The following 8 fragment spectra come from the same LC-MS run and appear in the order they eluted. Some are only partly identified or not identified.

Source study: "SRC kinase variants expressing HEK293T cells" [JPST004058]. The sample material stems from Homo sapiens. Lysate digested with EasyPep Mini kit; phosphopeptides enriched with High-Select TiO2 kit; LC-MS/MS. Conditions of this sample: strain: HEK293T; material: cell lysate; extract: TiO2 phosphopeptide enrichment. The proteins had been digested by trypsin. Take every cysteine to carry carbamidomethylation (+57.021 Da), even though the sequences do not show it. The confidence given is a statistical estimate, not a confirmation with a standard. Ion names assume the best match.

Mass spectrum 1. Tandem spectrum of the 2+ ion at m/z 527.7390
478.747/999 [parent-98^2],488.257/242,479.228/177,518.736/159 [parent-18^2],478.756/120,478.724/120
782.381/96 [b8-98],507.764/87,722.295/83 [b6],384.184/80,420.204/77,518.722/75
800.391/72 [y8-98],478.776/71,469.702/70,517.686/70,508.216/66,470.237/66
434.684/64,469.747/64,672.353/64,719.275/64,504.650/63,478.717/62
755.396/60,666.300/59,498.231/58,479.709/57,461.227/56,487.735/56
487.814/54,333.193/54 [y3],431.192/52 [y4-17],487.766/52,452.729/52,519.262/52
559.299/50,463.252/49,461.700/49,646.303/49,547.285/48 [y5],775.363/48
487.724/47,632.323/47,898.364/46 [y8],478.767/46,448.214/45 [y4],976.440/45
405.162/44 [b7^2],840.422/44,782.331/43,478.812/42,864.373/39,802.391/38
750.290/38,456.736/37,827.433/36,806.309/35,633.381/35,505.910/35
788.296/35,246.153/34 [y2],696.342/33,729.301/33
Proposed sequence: RSPS[Phospho]VDSAR
Match confidence: 0.55
Also possible: RS[Phospho]PSVDSAR - 0.45
Localization is not certain.

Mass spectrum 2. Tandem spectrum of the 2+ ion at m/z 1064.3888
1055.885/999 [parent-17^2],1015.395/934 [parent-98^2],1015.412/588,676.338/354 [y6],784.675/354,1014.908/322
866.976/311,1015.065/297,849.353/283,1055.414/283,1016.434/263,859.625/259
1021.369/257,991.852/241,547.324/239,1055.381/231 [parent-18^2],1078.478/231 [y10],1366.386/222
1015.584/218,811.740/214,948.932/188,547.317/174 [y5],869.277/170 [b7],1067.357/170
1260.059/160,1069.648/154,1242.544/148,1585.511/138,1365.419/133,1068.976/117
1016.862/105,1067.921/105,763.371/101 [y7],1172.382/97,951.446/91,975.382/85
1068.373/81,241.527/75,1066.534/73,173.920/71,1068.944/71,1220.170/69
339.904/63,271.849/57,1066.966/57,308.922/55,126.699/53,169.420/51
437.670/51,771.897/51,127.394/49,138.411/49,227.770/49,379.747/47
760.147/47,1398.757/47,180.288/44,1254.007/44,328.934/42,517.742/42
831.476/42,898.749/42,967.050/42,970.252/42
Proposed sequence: GRES[Phospho]DEDT[Phospho]EDASETDLAK
Match confidence: 0.85

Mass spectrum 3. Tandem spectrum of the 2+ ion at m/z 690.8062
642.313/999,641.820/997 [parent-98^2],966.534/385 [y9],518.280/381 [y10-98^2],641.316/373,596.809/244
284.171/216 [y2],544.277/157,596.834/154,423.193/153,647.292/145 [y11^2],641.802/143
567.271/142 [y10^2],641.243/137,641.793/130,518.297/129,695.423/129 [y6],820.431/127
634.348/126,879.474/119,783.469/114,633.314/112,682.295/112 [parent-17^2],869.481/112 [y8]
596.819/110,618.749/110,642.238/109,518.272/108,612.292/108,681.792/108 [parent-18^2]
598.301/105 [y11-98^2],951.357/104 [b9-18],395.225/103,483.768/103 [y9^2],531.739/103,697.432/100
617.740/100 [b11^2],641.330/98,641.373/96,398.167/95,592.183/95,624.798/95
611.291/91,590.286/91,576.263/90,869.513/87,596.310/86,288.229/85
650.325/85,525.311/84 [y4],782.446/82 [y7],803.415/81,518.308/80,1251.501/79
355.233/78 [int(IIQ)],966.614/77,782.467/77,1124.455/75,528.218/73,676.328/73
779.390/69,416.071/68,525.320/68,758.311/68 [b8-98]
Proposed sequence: SCS[Phospho]PSSGIIQHK
Match confidence: 0.99

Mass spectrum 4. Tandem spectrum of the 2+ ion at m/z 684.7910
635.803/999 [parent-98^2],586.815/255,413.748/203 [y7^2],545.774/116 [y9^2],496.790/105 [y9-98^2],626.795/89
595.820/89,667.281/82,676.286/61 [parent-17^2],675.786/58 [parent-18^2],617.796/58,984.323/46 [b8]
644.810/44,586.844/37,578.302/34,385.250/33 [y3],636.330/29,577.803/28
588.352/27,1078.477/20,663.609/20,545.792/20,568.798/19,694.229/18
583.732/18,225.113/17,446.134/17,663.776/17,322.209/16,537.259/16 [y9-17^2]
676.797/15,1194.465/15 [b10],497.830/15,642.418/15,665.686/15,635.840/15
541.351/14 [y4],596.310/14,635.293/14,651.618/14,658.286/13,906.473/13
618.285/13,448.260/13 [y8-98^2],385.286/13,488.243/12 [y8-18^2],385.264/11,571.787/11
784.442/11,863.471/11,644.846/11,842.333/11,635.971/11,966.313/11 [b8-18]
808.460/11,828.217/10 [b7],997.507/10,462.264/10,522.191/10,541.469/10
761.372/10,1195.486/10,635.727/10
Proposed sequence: [Gln->pyro-Glu]-QS[Phospho]PS[Phospho]PSTRPIR
Match confidence: 0.95

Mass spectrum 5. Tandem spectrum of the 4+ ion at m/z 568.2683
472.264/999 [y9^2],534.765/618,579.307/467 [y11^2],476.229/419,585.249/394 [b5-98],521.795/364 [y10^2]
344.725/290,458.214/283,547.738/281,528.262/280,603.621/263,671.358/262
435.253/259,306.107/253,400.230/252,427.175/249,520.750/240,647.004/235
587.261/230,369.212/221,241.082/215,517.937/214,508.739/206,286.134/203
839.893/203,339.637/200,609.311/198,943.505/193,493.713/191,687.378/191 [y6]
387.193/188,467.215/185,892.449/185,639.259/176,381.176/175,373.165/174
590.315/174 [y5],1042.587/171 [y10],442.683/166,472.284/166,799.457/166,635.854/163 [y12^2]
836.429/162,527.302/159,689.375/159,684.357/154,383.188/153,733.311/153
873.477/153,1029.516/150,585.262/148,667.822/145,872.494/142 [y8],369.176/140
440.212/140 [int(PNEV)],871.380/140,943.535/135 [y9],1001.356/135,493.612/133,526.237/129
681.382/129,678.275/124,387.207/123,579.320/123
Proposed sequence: ES[Phospho]KEEETSIDVAGKPNEVTK
Match confidence: 0.45
Also possible: ESKEEET[Phospho]SIDVAGKPNEVTK - 0.25; ESKEEETS[Phospho]IDVAGKPNEVTK - 0.20
Localization is not certain.

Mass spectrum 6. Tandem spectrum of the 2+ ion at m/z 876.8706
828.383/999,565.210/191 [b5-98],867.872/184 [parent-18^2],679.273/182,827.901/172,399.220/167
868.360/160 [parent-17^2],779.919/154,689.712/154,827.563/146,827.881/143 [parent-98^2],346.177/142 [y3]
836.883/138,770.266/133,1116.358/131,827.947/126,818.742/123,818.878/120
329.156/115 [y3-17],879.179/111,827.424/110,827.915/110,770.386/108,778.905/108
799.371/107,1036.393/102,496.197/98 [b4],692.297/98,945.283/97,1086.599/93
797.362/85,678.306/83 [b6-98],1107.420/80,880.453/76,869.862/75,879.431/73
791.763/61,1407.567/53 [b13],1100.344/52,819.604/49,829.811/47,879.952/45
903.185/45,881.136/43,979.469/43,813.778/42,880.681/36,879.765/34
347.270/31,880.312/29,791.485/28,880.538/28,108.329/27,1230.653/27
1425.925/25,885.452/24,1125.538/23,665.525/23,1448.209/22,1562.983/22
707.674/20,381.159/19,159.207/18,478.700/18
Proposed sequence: S[Phospho]RTAS[Phospho]LTSAASVDGNR
Match confidence: 0.30
Also possible: S[Phospho]RTASLTS[Phospho]AASVDGNR - 0.20; S[Phospho]RTASLTSAAS[Phospho]VDGNR - 0.20
Localization is not certain.

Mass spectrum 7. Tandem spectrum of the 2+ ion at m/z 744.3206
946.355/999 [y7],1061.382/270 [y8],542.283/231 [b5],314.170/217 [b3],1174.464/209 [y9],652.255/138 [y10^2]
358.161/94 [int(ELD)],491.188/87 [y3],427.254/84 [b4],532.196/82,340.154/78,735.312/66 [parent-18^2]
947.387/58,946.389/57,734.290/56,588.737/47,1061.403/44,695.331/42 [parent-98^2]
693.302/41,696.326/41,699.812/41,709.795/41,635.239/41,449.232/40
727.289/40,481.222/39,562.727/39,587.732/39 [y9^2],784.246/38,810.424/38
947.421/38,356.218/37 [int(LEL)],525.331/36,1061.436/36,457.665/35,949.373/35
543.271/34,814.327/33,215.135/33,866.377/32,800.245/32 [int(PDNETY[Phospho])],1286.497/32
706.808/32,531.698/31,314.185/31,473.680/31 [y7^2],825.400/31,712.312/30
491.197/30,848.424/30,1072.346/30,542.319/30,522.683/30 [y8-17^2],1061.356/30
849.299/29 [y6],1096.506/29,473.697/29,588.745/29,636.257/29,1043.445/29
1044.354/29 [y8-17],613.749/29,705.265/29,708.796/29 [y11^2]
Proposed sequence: ALELDPDNETY[Phospho]K
Match confidence: 0.99

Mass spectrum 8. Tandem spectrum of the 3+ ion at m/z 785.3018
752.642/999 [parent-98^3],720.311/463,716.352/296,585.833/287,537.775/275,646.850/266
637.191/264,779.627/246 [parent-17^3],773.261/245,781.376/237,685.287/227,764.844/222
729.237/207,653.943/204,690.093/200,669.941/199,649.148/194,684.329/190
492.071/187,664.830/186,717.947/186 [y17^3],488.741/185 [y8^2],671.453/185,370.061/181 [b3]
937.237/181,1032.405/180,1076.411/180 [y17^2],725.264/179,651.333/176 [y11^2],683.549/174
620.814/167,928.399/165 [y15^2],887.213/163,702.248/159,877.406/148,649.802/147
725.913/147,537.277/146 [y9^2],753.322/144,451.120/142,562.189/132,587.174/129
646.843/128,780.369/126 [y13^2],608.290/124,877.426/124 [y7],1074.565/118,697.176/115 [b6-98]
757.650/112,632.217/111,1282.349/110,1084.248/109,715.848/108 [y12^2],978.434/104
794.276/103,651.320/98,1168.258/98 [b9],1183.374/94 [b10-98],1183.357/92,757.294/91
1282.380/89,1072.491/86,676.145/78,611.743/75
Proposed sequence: SDS[Phospho]ES[Phospho]EEEDLPVGEEVCKR
Match confidence: 0.45
Also possible: S[Phospho]DSES[Phospho]EEEDLPVGEEVCKR - 0.40; S[Phospho]DS[Phospho]ESEEEDLPVGEEVCKR - 0.15
Localization is not certain.